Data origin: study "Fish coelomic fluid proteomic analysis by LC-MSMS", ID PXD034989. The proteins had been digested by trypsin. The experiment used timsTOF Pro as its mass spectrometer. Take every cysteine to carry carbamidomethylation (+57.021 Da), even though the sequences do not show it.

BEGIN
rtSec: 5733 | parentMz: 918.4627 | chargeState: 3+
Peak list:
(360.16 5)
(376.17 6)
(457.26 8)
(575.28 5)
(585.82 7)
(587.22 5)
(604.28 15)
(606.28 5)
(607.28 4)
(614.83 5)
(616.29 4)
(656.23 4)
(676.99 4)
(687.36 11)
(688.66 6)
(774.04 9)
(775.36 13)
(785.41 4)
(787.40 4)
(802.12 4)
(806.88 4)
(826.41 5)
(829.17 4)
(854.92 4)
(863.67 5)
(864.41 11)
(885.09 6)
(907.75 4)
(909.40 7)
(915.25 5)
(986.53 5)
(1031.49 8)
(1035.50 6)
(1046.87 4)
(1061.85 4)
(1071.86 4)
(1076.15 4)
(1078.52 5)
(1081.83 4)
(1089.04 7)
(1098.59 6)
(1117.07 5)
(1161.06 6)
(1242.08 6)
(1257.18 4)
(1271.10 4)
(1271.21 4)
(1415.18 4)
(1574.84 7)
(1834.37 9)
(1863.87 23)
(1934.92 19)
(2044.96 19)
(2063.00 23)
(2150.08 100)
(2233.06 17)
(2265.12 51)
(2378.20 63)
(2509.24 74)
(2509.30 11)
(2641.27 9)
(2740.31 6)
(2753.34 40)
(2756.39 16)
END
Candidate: IMMLDPAFMEHPLSLELEVTSPPR
Confidence: probable, 90%
Mods: none | Molecular formula: C123H197N29O36S3 | Monoisotopic mass: 2752.3638 Da | Error: +0.9 ppm | Explained intensity: 44% | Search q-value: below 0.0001 | Measured neutral mass: 2752.366 Da
Fragment ions: y19 2150.08, y22 2509.24, y21 2378.20, y20 2265.12, b5 604.28, y14 1574.84, b3 376.17, internal-MLD 360.16, y7 785.41, b15-H2O++ 854.92